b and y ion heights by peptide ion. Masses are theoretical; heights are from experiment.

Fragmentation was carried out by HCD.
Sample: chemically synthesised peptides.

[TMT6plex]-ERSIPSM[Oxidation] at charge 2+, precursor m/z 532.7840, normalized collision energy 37
166.053  83 [y1], 253.085  53 [y2],
350.138  97 [y3], 358.219  67 [b4++],
359.213  17 [b1], 406.745  70 [b5++],
450.261  100 [b6++], 463.222  7 [y4],
515.314  20 [b2], 602.346  40 [b3],
715.430  80 [b4], 899.515  23 [b6]

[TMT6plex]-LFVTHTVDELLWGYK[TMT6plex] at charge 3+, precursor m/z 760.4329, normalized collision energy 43
343.254  31 [b1], 376.276  49 [y1],
414.252  34 [b5++], 464.776  45 [b6++],
490.323  51 [b2], 514.311  5 [b7++],
539.339  22 [y2], 571.824  53 [b8++],
589.391  59 [b3], 596.361  67 [y3],
636.345  16 [b9++], 690.439  100 [b4],
692.887  1 [b10++], 782.440  39 [y4],
827.498  10 [b5], 895.524  11 [y5],
928.545  3 [b6], 1008.608  2 [y6],
1137.651  2 [y7], 1142.641  3 [b8],
1271.683  2 [b9]

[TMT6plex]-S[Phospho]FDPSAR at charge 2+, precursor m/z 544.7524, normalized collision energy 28
175.119  5 [y1], 397.169  3 [b1],
430.241  100 [y4], 544.237  4 [b2],
659.264  44 [b3], 692.336  2 [y6]

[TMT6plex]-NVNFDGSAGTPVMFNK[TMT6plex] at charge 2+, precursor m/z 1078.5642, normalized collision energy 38
344.213  100 [b1], 376.276  44 [y1],
443.282  44 [b2], 490.319  41 [y2],
557.324  50 [b3], 637.387  44 [y3],
704.393  19 [b4], 768.428  46 [y4],
819.420  73 [b5], 867.496  3 [y5],
876.441  13 [b6], 963.473  24 [b7],
964.549  69 [y6], 1034.510  14 [b8],
1065.596  6 [y7], 1091.532  21 [b9],
1122.618  11 [y8], 1192.580  25 [b10],
1337.708  18 [y11], 1388.701  7 [b12],
1452.735  5 [y12]

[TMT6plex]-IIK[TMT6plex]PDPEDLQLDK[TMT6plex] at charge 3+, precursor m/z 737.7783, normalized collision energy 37
343.254  7 [b1], 376.276  17 [y1],
407.302  7 [b3++], 456.338  4 [b2],
491.303  6 [y2], 513.342  100 [b5++],
604.387  6 [y3], 626.389  1 [b7++],
683.903  8 [b8++], 732.445  3 [y4],
740.445  1 [b9++], 804.474  2 [b10++],
813.596  1 [b3], 845.529  4 [y5],
960.556  2 [y6], 1025.676  2 [b5],
1186.652  13 [y8], 1398.731  2 [y10]

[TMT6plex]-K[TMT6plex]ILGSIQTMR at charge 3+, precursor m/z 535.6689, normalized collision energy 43
175.119  84 [y1], 294.218  63 [b1++],
306.159  11 [y2], 350.760  33 [b2++],
407.207  8 [y3], 407.302  18 [b3++],
435.812  29 [b4++], 479.328  100 [b5++],
535.266  6 [y4], 535.871  35 [b6++],
587.428  8 [b1], 599.900  31 [b7++],
648.350  5 [y5], 650.424  6 [b8++],
715.944  5 [b9++], 735.382  5 [y6],
792.403  27 [y7], 813.596  2 [b3],
870.618  2 [b4], 905.487  20 [y8],
957.650  4 [b5], 1018.571  14 [y9],
1070.734  3 [b6]

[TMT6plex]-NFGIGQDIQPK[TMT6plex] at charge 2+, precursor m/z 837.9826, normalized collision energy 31
344.213  18 [b1], 376.276  5 [y1],
473.328  100 [y2], 491.282  14 [b2],
548.303  14 [b3], 601.387  14 [y3],
661.387  23 [b4], 714.471  32 [y4],
718.409  5 [b5], 846.467  9 [b6],
961.494  45 [b7], 1014.578  23 [y7],
1074.578  18 [b8], 1184.684  14 [y9],
1202.637  45 [b9], 1331.752  9 [y10]

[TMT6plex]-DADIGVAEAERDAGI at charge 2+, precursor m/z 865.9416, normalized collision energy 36
345.197  36 [b1], 531.261  100 [b3],
644.345  14 [b4], 660.331  2 [y6],
701.367  26 [b5], 731.368  13 [y7],
800.435  18 [b6], 860.411  4 [y8],
871.472  10 [b7], 931.448  8 [y9],
1000.515  9 [b8], 1030.516  2 [y10],
1071.552  3 [b9], 1087.538  12 [y11],
1200.622  17 [y12], 1315.649  8 [y13],
1386.686  5 [y14]

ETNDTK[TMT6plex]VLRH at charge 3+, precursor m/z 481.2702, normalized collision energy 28
156.077  46 [y1], 231.098  6 [b2],
312.178  14 [y2], 425.262  23 [y3],
441.298  29 [y5++], 491.822  54 [y6++],
524.330  33 [y4], 549.335  43 [y7++],
606.357  100 [y8++], 643.867  9 [b9++],
656.880  18 [y9++]

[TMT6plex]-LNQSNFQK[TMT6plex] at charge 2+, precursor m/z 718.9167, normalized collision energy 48
343.254  100 [b1], 376.276  78 [y1],
457.297  68 [b2], 504.334  27 [y2],
585.356  34 [b3], 651.403  16 [y3],
672.388  19 [b4], 765.446  7 [y4],
786.431  22 [b5], 852.478  8 [y5],
933.499  6 [b6]

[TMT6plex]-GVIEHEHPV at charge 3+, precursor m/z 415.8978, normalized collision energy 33
215.139  100 [y2], 287.192  11 [b1],
309.653  8 [y5++], 352.198  8 [y3],
374.175  1 [y6++], 383.226  36 [b5++],
386.260  66 [b2], 447.748  30 [b6++],
481.241  4 [y4], 499.344  33 [b3],
516.277  33 [b7++], 618.299  6 [y5],
628.387  35 [b4], 747.342  2 [y6],
765.446  11 [b5], 894.488  21 [b6]

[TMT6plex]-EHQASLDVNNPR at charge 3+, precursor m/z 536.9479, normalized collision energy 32
175.119  2 [y1], 248.639  8 [b2++],
272.172  10 [y2], 312.669  100 [b3++],
348.187  55 [b4++], 359.213  13 [b1],
386.215  5 [y3], 391.703  37 [b5++],
414.222  1 [y7++], 448.245  3 [b6++],
496.272  70 [b2], 500.258  25 [y4],
505.759  28 [b7++], 555.293  2 [b8++],
599.326  34 [y5], 612.315  1 [b9++],
624.330  9 [b3], 695.367  6 [b4],
714.353  63 [y6], 782.399  6 [b5],
827.437  26 [y7], 914.469  46 [y8],
985.506  20 [y9], 1010.510  2 [b7]

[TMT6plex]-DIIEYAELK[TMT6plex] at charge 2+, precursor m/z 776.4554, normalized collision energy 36
345.197  100 [b1], 376.276  59 [y1],
458.281  77 [b2], 489.360  51 [y2],
571.365  53 [b3], 618.402  29 [y3],
689.440  41 [y4], 700.408  78 [b4],
852.503  45 [y5], 863.471  37 [b5],
934.508  30 [b6], 981.545  43 [y6],
1063.551  42 [b7], 1094.630  28 [y7],
1176.635  14 [b8], 1207.714  16 [y8]

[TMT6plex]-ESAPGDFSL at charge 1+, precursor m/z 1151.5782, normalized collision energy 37
219.134  2 [y2], 359.213  2 [b1],
446.245  100 [b2], 517.282  44 [b3],
614.335  2 [b4], 635.304  10 [y6],
671.356  4 [b5], 786.383  34 [b6],
933.452  3 [b7], 1020.484  2 [b8]